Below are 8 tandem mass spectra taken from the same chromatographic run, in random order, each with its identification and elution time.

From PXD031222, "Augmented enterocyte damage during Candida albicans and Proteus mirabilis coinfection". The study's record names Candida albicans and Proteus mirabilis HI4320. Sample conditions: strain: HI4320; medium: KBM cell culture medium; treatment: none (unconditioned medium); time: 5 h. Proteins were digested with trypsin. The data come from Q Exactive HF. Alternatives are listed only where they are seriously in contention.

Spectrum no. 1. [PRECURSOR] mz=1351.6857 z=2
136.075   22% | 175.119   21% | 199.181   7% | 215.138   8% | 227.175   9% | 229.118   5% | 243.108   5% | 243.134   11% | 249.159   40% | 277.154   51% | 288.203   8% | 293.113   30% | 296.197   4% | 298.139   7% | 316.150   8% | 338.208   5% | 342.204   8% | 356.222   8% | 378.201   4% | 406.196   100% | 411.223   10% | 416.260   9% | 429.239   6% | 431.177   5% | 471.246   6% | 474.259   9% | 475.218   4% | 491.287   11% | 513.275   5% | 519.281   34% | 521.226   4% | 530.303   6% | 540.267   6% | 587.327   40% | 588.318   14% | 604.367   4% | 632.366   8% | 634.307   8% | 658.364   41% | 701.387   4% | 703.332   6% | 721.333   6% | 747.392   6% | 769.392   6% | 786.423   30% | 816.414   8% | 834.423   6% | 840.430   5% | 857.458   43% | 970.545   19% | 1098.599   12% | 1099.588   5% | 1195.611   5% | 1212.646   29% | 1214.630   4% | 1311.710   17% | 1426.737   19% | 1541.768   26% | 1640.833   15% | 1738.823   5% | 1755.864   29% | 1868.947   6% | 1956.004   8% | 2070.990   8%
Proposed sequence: IYELLDSIDVDDVNQLAQAGNQIR
Conf.: 0.99
Marked peaks:
175.119  y1+
288.203  y2+
416.260  y3+
530.303  y4+
587.327  y5+
658.364  y6+
786.423  y7+
857.458  y8+
970.545  y9+
1098.599  y10+
1212.646  y11+
1311.710  y12+
1426.737  y13+
1541.768  y14+
1640.833  y15+
1755.864  y16+
1868.947  y17+
2070.990  y19+
277.154  b2+
406.196  b3+
519.281  b4+
632.366  b5+
747.392  b6+
834.423  b7+
513.275  y4-NH3+
769.392  y7-NH3+
840.430  y8-NH3+
1195.611  y11-NH3+
1738.823  y16-NH3+
816.414  b7-H2O+
249.159  a2+
378.201  a3+
491.287  a4+
604.367  a5+
199.181  internal LL-CO
215.138  internal EL-CO
227.175  internal LL
229.118  internal LD
243.108  internal NQ
243.134  internal EL
293.113  internal YE
298.139  internal LDS-H2O
316.150  internal LDS
342.204  internal LLD
431.177  internal DSID
471.246  internal ELLD
136.075  immonium Y
RT (min): 162.6

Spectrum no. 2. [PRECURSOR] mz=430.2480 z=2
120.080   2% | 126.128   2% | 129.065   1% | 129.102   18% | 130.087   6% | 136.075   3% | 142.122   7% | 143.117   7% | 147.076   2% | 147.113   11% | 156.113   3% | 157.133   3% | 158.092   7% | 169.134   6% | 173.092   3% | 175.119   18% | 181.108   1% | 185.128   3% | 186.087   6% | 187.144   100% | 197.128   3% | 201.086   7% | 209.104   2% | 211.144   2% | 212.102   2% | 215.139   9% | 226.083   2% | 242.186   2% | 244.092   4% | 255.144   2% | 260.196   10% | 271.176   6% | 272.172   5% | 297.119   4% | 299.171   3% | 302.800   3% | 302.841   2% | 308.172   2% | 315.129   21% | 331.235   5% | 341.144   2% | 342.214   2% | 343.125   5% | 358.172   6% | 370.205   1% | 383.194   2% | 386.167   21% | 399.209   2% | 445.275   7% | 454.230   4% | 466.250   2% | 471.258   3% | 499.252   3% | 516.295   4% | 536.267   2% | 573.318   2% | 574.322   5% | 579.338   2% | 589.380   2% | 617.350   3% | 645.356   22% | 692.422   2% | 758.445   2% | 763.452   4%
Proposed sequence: TLAENALK
Conf.: 0.99
Marked peaks:
147.113  y1+
260.196  y2+
331.235  y3+
445.275  y4+
574.322  y5+
645.356  y6+
758.445  y7+
215.139  b2+
129.102  y1-H2O+
130.087  y1-NH3+
242.186  y2-H2O+
197.128  b2-H2O+
187.144  a2+
157.133  internal LA-CO
158.092  internal NA-CO
173.092  internal AE-CO
185.128  internal LA
186.087  internal NA
201.086  internal AE
226.083  internal EN-H2O
244.092  internal EN
297.119  internal AEN-H2O
299.171  internal NAL
315.129  internal AEN
386.167  internal AENA
Likely interfering peptide: SSDVHALLGHPR, 3+, precursor 430.23. Ions: y1+ 175.119, y2+ 272.172, y4+ 466.250, y5+ 579.338, y6+ 692.422, y7+ 763.452
RT (min): 23.6

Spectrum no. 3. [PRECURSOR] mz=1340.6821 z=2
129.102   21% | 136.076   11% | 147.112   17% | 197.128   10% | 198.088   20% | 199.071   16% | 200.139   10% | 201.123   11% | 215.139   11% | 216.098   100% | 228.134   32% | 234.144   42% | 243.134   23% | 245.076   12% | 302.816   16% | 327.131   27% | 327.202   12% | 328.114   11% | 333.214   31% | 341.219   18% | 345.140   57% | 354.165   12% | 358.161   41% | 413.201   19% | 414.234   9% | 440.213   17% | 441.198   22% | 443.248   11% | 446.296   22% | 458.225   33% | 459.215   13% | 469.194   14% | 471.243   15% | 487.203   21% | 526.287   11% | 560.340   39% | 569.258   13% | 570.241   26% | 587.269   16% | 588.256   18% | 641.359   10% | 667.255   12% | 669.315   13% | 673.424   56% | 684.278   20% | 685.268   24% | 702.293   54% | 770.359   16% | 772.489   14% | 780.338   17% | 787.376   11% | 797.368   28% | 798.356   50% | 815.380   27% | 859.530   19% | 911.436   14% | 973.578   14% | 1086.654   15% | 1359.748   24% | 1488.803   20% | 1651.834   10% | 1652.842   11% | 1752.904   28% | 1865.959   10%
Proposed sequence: NTELEDLITYEGTDLNSVLNLVSK
Conf.: 0.99
Marked peaks:
147.112  y1+
234.144  y2+
333.214  y3+
446.296  y4+
560.340  y5+
673.424  y6+
772.489  y7+
859.530  y8+
973.578  y9+
1086.654  y10+
1359.748  y13+
1488.803  y14+
1651.834  y15+
1752.904  y16+
216.098  b2+
345.140  b3+
458.225  b4+
587.269  b5+
702.293  b6+
815.380  b7+
129.102  y1-H2O+
198.088  b2-H2O+
199.071  b2-NH3+
327.131  b3-H2O+
328.114  b3-NH3+
440.213  b4-H2O+
441.198  b4-NH3+
569.258  b5-H2O+
570.241  b5-NH3+
684.278  b6-H2O+
685.268  b6-NH3+
797.368  b7-H2O+
798.356  b7-NH3+
911.436  b8-NH3+
197.128  internal IT-H2O
200.139  internal LN-CO
215.139  internal IT
228.134  internal LN
243.134  internal EL
245.076  internal ED
327.202  internal VLN
341.219  internal LNL
358.161  internal LED
414.234  internal LNSV
443.248  internal DLIT
471.243  internal LEDL
487.203  internal ELED
136.076  immonium Y
1652.842  y15+ isotope
RT (min): 177.1

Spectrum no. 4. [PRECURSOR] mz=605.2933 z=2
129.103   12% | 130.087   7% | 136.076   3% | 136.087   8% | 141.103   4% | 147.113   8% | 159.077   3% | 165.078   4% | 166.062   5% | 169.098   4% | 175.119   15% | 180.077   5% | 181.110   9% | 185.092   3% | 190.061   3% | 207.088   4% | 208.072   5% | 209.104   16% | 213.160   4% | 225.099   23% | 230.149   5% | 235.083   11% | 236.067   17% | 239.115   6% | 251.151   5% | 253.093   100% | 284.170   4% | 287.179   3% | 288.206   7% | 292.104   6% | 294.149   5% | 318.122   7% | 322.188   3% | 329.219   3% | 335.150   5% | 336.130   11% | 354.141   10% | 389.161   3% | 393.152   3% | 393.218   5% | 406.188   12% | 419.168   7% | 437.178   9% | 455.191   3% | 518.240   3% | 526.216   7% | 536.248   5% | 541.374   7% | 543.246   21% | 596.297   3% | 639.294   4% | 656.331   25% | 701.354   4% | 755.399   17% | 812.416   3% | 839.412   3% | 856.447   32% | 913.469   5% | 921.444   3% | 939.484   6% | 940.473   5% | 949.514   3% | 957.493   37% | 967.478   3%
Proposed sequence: DHTTVLHAC[Carbamidomethyl]R
Conf.: 0.99
Marked peaks:
175.119  y1+
335.150  y2+
406.188  y3+
543.246  y4+
656.331  y5+
755.399  y6+
856.447  y7+
957.493  y8+
253.093  b2+
354.141  b3+
455.191  b4+
518.240  b9++
318.122  y2-NH3+
389.161  y3-NH3+
526.216  y4-NH3+
939.484  y8-H2O+
940.473  y8-NH3+
235.083  b2-H2O+
336.130  b3-H2O+
437.178  b4-H2O+
536.248  b5-H2O+
225.099  a2+
181.110  internal HA-CO
209.104  internal HA
213.160  internal VL
239.115  internal HT
251.151  internal LH
322.188  internal LHA
RT (min): 18.2

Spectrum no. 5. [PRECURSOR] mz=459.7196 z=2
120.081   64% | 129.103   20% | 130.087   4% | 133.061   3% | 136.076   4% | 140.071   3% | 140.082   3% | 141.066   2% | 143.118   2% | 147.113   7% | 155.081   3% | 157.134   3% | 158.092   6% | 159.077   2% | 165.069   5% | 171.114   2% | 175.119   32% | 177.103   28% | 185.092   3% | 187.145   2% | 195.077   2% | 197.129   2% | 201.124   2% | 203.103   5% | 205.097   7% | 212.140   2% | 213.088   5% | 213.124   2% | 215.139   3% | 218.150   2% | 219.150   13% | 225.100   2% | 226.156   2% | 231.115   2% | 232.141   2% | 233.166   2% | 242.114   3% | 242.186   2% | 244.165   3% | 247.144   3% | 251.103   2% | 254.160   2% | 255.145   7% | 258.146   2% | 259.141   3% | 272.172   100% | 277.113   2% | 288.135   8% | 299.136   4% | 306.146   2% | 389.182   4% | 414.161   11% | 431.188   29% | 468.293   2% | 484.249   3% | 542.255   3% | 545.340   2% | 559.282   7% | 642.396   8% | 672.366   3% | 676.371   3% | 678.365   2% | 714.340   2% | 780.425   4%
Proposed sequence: GFTEPDPR
Conf.: 0.99
Marked peaks:
175.119  y1+
272.172  y2+
484.249  y4+
714.340  y6+
205.097  b2+
306.146  b3+
158.092  y1-NH3+
254.160  y2-H2O+
255.145  y2-NH3+
288.135  b3-H2O+
177.103  a2+
185.092  internal PD-CO
213.088  internal PD
120.081  immonium F
RT (min): 24.2

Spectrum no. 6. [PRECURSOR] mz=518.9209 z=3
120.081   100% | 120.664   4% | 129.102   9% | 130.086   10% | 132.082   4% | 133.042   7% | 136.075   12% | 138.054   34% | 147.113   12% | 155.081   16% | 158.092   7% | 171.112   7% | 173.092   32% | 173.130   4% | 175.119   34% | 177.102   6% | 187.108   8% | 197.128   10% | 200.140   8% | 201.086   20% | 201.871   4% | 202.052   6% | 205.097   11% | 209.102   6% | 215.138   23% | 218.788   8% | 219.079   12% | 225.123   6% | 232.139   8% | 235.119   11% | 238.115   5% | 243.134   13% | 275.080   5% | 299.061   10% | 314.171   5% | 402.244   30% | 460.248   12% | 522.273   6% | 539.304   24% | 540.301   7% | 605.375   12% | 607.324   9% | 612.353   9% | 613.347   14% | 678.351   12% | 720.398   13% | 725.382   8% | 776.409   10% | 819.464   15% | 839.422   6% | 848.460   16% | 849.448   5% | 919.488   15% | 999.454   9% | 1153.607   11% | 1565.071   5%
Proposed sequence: AELELC[Carbamidomethyl]NWHGLGR
Conf.: 0.99
Marked peaks:
175.119  y1+
232.139  y2+
402.244  y4+
539.304  y5+
725.382  y6+
839.422  y7+
999.454  y8+
201.086  b2+
314.171  b3+
158.092  y1-NH3+
522.273  y5-NH3+
173.092  a2+
133.042  immonium C(cam)
Likely interfering peptide: FGTPPHAGLAFGLDR, 3+, precursor 519.27. Ions: b2+ 205.097, y4+ 460.248, y6+ 678.351, y8+ 848.460, y11+ 1153.607
RT (min): 88.7

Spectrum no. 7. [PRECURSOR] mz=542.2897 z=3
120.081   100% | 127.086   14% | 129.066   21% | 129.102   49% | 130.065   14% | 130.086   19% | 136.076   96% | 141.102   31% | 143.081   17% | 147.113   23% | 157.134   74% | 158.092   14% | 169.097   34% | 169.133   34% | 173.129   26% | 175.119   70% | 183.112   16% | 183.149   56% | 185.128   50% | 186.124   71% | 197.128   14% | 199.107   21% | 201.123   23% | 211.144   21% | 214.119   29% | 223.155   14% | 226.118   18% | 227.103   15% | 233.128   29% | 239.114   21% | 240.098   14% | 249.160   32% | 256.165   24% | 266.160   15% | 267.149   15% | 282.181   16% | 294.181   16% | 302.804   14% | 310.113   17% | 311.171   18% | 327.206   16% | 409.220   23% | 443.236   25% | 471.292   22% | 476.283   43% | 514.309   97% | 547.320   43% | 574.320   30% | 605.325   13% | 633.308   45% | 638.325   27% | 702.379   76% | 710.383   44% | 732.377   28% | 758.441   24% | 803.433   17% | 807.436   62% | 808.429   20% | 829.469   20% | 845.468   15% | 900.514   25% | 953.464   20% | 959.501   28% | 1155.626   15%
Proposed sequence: NVQQPVNLVSHFSR
Conf.: 0.99
Marked peaks:
175.119  y1+
409.220  y3+
633.308  y5+
732.377  y6+
845.468  y7+
959.501  y8+
1155.626  y10+
214.119  b2+
158.092  y1-NH3+
186.124  a2+
311.171  internal PVN
120.081  immonium F
Likely interfering peptide: ALAAALGQIEK, 2+, precursor 542.82. Ions: y1+ 147.113, b2+ 185.128, b3+ 256.165, y5+ 574.320, y7+ 758.441, y9+ 900.514
RT (min): 60.7

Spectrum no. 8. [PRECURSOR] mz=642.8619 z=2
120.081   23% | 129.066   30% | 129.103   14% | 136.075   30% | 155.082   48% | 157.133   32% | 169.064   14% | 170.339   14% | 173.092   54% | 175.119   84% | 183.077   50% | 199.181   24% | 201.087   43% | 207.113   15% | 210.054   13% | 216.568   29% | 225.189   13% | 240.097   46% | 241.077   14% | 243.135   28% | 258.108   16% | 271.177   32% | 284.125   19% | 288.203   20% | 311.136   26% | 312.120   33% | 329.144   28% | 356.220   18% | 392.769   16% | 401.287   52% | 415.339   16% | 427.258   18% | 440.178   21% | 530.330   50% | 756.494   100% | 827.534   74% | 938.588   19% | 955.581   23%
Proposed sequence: EAEQAIIEIIR
Conf.: 0.99
Marked peaks:
175.119  y1+
288.203  y2+
401.287  y3+
530.330  y4+
756.494  y6+
827.534  y7+
201.087  b2+
271.177  y2-NH3+
183.077  b2-H2O+
312.120  b3-H2O+
440.178  b4-H2O+
173.092  a2+
240.097  internal EQ-H2O
243.135  internal IE
258.108  internal EQ
311.136  internal AEQ-H2O
329.144  internal AEQ
356.220  internal IIE
427.258  internal AIIE
RT (min): 116.5